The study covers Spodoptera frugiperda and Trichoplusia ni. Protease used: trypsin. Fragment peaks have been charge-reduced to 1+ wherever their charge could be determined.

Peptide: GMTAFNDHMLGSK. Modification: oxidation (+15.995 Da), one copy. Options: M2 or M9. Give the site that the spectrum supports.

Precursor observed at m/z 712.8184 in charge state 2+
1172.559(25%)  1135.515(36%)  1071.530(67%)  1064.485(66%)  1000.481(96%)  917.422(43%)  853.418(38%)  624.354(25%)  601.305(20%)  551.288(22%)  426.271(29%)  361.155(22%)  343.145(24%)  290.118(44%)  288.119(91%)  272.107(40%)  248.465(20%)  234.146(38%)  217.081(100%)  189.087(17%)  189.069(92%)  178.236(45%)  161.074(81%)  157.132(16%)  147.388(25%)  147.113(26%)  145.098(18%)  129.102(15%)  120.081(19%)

M9 accounts for b(2) at 189.069, b(3) at 290.118 and y(9) at 1064.485, which M2 cannot do. It sits on M9: GMTAFNDHM(+15.99)LGSK.

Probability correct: 99%
Explained peaks: 147.113 -> y(1) | 234.146 -> y(2) | 551.288 -> y(5) | 917.422 -> y(8) | 1064.485 -> y(9) | 1135.515 -> y(10) | 189.069 -> b(2) | 290.118 -> b(3) | 361.155 -> b(4) | 129.102 -> y(1)-H2O | 853.418 -> y(8)-CH4SO | 1071.530 -> y(10)-CH4SO | 272.107 -> b(3)-H2O | 343.145 -> b(4)-H2O | 161.074 -> a(2) | 120.081 -> imm(F)